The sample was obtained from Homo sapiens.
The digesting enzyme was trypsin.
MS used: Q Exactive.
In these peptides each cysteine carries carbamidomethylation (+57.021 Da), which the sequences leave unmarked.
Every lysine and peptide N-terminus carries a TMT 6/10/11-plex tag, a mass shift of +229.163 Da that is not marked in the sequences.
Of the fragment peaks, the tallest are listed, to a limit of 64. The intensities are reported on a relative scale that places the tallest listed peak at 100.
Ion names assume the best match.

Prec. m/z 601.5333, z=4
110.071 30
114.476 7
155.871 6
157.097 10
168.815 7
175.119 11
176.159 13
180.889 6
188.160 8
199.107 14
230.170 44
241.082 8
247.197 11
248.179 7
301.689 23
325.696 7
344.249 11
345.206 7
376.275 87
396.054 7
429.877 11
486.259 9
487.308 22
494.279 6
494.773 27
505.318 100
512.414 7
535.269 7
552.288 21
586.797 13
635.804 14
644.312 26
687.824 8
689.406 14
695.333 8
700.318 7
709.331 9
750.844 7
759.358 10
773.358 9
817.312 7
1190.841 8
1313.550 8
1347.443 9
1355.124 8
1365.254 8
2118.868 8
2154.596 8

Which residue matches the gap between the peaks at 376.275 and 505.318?
Gap of 129.043 observed, consistent with residue mass 129.043 for glutamate (E).

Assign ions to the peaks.
376.275 = y1, 505.318 = y2, 301.689 = y3^2, 689.406 = y4, 345.206 = y4^2, 494.773 = b6^2, 552.288 = b7^2, 487.308 = y2-H2O, 486.259 = b6-NH3^2, 586.797 = b8-H3PO4^2, 644.312 = b9-H3PO4^2, 773.358 = b11-H3PO4^2, 110.071 = imm H, 230.170 = cleaved tag

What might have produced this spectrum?
1. RRGHHDDS[+79.9663]DEEASPEK | very high

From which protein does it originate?
Centrosome-associated protein 350 (CEP350, Q5VT06), residues 1641 to 1656.